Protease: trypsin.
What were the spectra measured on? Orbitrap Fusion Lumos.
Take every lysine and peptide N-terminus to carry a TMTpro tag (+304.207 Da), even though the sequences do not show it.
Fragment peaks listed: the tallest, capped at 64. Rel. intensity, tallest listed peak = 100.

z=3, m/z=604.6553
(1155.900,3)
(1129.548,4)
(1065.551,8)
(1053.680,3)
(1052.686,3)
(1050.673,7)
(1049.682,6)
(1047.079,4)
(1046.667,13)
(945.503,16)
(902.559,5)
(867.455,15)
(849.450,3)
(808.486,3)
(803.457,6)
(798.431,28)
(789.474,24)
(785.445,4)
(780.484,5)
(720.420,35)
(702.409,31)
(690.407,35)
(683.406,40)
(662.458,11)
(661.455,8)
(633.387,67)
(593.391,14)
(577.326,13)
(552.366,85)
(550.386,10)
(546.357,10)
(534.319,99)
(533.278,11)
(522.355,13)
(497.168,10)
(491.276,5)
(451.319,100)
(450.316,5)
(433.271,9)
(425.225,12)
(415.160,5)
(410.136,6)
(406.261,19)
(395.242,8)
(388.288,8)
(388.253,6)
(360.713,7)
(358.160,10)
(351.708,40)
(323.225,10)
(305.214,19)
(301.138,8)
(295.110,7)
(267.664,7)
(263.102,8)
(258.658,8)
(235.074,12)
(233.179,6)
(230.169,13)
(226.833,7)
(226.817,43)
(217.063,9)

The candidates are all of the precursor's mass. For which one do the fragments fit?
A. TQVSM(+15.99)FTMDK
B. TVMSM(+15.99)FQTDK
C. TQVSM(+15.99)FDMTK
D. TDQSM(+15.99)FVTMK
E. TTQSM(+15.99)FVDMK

C, TQVSM(+15.99)FDMTK. Matched b and y ions by option: 8 for A, 2 for B, 11 for C, 4 for D and 2 for E.

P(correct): 99%
What each peak is: 451.319 (y1); 552.366 (y2); 683.406 (y3); 798.431 (y4); 945.503 (y5); 406.261 (b1); 534.319 (b2); 633.387 (b3); 720.420 (b4); 867.455 (b5); 1129.548 (b7); 702.409 (b4-H2O); 803.457 (b5-CH4SO); 849.450 (b5-H2O); 1065.551 (b7-CH4SO); 217.063 (int(SM(+15.99)-H2O)); 235.074 (int(SM(+15.99))); 263.102 (int(FD)); 295.110 (int(M(+15.99)F)); 410.136 (int(M(+15.99)FD)); 497.168 (int(SM(+15.99)FD)); 305.214 (tag ion)
Another precursor seems to contribute: SAGGIVLTGSAAAK [z=3] - 522.355 (y2); 577.326 (b4); 593.391 (y3); 690.407 (b5); 789.474 (b6); 808.486 (y6); 902.559 (b7)